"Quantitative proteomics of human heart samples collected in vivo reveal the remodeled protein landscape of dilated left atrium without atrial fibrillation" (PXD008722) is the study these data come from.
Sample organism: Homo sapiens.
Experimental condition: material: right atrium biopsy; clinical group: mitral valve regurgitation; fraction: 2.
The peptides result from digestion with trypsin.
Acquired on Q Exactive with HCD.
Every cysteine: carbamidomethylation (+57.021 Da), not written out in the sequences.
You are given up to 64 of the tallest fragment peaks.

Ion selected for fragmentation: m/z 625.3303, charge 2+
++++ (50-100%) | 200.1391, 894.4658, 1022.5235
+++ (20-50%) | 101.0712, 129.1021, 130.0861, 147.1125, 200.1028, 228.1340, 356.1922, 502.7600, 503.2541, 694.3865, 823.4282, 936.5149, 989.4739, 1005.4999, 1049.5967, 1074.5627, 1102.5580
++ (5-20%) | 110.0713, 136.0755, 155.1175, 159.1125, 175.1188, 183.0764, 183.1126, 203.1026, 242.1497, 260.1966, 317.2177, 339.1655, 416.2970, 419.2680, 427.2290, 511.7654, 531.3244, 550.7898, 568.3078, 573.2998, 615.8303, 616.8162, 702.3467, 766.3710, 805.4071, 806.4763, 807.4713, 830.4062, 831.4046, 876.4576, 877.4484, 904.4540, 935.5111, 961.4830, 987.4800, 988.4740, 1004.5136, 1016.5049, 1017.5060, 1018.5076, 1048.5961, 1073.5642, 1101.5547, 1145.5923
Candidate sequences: {"NLQAEYDRLK": 0.99}
Mods: none | Elemental formula: C54H88N16O18 | Calculated monoisotopic mass: 1248.6463 Da | Mass error: -0.2 ppm | Taxon: Homo sapiens | Measured neutral mass: 1248.646 Da | Stretches of unproven order: none
Labelled peaks:
147.1125: y1
260.1966: y2
416.2970: y3
531.3244: y4
694.3865: y5
823.4282: y6
894.4658: y7
1022.5235: y8
511.7654: y8++
568.3078: y9++
228.1340: b2
356.1922: b3
427.2290: b4
129.1021: y1-H2O
130.0861: y1-NH3
876.4576: y7-H2O
1004.5136: y8-H2O
1005.4999: y8-NH3
502.7600: y8-H2O++
503.2541: y8-NH3++
339.1655: b3-NH3
200.1391: a2
616.8162: prec-NH3++
200.1028: int QA
242.1497: int LQ
101.0712: imm Q
136.0755: imm Y